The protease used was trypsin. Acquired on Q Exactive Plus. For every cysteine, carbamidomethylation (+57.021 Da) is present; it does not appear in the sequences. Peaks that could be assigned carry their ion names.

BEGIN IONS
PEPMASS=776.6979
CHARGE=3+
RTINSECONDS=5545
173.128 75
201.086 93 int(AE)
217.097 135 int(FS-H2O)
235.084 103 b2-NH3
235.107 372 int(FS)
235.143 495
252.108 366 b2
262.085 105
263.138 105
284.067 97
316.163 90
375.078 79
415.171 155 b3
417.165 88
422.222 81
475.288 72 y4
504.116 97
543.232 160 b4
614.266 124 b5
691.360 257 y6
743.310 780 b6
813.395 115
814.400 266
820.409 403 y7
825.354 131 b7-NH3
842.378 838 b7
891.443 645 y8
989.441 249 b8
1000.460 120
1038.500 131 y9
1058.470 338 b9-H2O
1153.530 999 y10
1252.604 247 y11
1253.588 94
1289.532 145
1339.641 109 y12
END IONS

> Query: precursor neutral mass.
(m/z − 1.00728) × 3 = 2327.072 Da.

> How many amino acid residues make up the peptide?
A total of 20 residues.

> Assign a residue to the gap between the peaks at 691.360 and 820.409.
The interval measures 129.049 and matches glutamate (E), residue mass 129.043.

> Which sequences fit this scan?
{"NHYQAEVFSVN(deam)FAESEEAKK": "very high, 99%"}

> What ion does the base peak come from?
The peak at m/z 1153.530 comes from y10, that is, the last 10 residues (NFAESEEAKK), charge 1+.

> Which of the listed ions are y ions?
y4, y6, y7, y8, y9, y10, y11 and y12.

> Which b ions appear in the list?
b2, b3, b4, b5, b6, b7 and b8.

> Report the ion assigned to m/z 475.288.
The ion y4 gives the peak at m/z 475.288; it corresponds to the last 4 residues (EAKK), charge 1+.